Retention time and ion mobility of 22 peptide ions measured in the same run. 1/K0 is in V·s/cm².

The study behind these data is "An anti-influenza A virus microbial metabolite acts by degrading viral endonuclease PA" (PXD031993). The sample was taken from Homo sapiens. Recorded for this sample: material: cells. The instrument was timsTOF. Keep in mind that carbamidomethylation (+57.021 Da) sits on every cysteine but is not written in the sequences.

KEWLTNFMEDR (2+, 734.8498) RT 54.4 min; 1/K0 = 1.005
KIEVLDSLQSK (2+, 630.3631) RT 35.4 min; 1/K0 = 0.956
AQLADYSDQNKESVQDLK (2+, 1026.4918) RT 27.6 min; 1/K0 = 1.173
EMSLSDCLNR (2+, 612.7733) RT 34.4 min; 1/K0 = 0.929
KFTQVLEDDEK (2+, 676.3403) RT 21.9 min; 1/K0 = 0.985
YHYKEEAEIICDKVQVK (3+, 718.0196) RT 31.6 min; 1/K0 = 0.978
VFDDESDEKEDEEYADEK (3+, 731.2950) RT 21.9 min; 1/K0 = 0.937
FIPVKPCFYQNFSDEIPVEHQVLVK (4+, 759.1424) RT 70.8 min; 1/K0 = 0.958
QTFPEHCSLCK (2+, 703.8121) RT 16.9 min; 1/K0 = 0.995
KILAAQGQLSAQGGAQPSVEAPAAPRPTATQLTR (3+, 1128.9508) RT 40.0 min; 1/K0 = 1.194
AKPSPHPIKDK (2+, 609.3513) RT 6.4 min; 1/K0 = 0.927
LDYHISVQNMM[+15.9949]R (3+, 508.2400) RT 38.2 min; 1/K0 = 0.783
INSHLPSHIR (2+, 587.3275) RT 12.0 min; 1/K0 = 0.937
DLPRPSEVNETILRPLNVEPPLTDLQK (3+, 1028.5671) RT 74.3 min; 1/K0 = 1.089
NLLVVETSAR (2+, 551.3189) RT 38.4 min; 1/K0 = 0.894
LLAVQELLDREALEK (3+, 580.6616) RT 69.4 min; 1/K0 = 0.843
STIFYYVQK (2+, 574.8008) RT 47.1 min; 1/K0 = 0.900
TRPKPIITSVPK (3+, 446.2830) RT 16.6 min; 1/K0 = 0.815
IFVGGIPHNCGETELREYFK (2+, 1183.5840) RT 55.3 min; 1/K0 = 1.301
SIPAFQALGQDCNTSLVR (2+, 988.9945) RT 63.0 min; 1/K0 = 1.169
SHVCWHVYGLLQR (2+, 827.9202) RT 44.9 min; 1/K0 = 1.090
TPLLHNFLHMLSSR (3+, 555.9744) RT 67.1 min; 1/K0 = 0.839